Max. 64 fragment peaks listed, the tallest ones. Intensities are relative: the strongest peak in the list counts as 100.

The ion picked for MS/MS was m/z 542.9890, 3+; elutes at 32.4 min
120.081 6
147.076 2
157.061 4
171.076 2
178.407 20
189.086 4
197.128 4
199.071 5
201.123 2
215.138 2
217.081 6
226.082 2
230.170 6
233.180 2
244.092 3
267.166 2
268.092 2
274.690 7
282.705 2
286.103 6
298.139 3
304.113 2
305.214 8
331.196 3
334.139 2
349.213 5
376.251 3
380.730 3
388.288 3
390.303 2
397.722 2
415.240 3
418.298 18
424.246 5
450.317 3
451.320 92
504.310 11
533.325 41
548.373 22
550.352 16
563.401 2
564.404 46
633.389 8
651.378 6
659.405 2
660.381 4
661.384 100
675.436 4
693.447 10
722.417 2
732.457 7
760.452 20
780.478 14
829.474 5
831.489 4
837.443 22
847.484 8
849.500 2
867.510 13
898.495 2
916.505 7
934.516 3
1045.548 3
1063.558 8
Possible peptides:
1) [TMTpro]-LDQVSSEIK[TMTpro], 99%
Modified residues: a TMTpro tag on the N-terminus and a TMTpro tag on K9
Molecular formula: C59[13C]14H125N13[15N]4O23
Calculated mass: 1625.9485 Da
Protein: Very-long-chain 3-oxoacyl-CoA reductase (HSD17B12, Q53GQ0)
Species: Homo sapiens
Measured neutral mass: 1625.945 Da
Residues the ladder does not order: none
Interpreted peaks: 189.086 -> int. SE-CO; 199.071 -> int. SE-H2O; 217.081 -> int. SE; 244.092 -> int. DQ; 282.705 -> y2++; 286.103 -> int. SSE-H2O; 304.113 -> int. SSE; 305.214 -> cleaved tag; 390.303 -> a1+; 418.298 -> b1+; 451.320 -> y1+; 533.325 -> b2+; 564.404 -> y2+; 633.389 -> a3+; 661.384 -> b3+; 675.436 -> y3-H2O+; 693.447 -> y3+; 732.457 -> a4+; 760.452 -> b4+; 780.478 -> y4+; 829.474 -> b5-H2O+; 847.484 -> b5+; 849.500 -> y5-H2O+; 867.510 -> y5+; 916.505 -> b6-H2O+; 934.516 -> b6+; 1045.548 -> b7-H2O+; 1063.558 -> b7+

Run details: Source organism: Homo sapiens. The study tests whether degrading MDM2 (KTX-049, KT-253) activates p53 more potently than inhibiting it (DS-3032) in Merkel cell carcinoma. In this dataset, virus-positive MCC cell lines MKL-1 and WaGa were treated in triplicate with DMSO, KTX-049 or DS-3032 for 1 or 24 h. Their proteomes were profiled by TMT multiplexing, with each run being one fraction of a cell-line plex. Cleavage enzyme: trypsin. Data were collected with HCD fragmentation on Orbitrap Fusion Lumos.